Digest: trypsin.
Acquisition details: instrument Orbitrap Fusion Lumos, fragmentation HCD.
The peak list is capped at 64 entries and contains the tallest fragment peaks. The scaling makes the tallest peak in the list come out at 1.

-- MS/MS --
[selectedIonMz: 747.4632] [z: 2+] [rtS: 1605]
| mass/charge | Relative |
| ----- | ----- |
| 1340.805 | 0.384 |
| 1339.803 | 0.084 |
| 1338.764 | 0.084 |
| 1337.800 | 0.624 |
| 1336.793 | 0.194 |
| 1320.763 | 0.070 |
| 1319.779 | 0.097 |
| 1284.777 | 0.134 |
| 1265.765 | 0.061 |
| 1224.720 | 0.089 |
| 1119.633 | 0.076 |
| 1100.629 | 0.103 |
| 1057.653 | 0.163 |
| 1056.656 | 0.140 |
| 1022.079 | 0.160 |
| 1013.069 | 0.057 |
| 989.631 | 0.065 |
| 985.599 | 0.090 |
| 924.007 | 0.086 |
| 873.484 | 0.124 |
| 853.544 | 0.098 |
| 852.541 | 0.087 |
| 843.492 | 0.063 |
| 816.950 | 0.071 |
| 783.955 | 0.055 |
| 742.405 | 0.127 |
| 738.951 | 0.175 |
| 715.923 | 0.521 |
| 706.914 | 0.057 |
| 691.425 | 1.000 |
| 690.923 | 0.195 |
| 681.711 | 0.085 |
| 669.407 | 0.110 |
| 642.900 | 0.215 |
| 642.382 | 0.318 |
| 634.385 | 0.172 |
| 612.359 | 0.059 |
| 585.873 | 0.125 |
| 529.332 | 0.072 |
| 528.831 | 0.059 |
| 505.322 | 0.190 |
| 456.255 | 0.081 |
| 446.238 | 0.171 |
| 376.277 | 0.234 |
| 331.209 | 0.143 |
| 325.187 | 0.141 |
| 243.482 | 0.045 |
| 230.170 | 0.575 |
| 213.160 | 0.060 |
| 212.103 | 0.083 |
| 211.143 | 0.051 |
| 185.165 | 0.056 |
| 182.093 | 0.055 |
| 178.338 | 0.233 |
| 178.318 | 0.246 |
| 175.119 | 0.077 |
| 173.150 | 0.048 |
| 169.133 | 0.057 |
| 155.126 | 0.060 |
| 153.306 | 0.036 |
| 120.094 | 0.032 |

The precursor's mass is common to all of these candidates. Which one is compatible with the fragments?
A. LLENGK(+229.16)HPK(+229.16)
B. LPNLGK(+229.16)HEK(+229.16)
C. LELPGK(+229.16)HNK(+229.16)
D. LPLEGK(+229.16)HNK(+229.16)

Choose B, LPNLGK(+229.16)HEK(+229.16).

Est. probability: 0.99
Ions assigned: 230.170: tag ion; 642.382: y3; 376.277: y1; 690.923: y8^2; 505.322: y2; 738.951: parent-NH3^2; 1057.653: y5 isotope; 325.187: b3; 1056.656: y5; 1100.629: b8-H2O; 852.541: b6; 529.332: y5^2 isotope; 1265.765: y7-H2O; 528.831: y5^2; 211.143: b2